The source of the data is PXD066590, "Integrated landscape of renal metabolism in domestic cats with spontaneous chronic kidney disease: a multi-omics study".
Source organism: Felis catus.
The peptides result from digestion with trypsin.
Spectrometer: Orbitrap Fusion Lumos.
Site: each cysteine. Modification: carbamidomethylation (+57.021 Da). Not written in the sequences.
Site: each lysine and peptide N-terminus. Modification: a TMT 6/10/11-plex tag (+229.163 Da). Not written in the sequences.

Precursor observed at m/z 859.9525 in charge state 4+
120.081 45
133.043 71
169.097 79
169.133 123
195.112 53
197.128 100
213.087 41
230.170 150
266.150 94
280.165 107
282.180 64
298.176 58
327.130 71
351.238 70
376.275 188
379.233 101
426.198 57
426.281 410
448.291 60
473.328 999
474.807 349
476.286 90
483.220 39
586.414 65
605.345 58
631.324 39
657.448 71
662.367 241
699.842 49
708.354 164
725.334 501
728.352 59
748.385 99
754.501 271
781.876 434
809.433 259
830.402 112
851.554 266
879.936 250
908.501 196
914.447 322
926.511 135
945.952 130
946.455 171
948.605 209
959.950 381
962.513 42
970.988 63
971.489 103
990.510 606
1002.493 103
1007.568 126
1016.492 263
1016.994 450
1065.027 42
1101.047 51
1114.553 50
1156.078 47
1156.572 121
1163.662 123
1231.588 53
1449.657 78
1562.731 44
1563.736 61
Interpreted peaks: 376.275 [y1], 473.328 [y2], 586.414 [y3], 657.448 [y4], 754.501 [y5], 851.554 [y6], 426.281 [y6 2+], 948.605 [y7], 474.807 [y7 2+], 605.345 [y9 2+], 1449.657 [b10], 725.334 [b10 2+], 1562.731 [b11], 781.876 [b11 2+], 830.402 [b12 2+], 879.936 [b13 2+], 959.950 [b14 2+], 1016.492 [b15 2+], 1065.027 [b16 2+], 1114.553 [b17 2+], 1156.078 [b18-H2O 2+], 1156.572 [b18-NH3 2+], 169.097 [int PA], 169.133 [int PV-CO], 195.112 [int PP], 197.128 [int PV], 266.150 [int PPA], 280.165 [int PVT-H2O], 282.180 [int PAI], 298.176 [int PVT], 379.233 [int PPAI], 476.286 [int PPPAI], 133.043 [Imm-C(cam)], 230.170 [intact tag], 1016.994 [b15 2+ isotope], 1563.736 [b11 isotope]
Putative peptide: CTEEGRWSVDLPVCLPVTCPPPAIPK
Est. probability: 0.99
Runners-up: none
Formula: C147[13C]8H248N36[15N]2O43S3
Precursor error: +1.5 ppm
Share of listed intensity explained: 66%
Bond coverage: 15 of 25
From protein: Beta-2-glycoprotein 1 (APOH, A0ABI7X0V5)
Protein positions: 124-149
Organism: Felis catus
Neutral mass: 3435.781 Da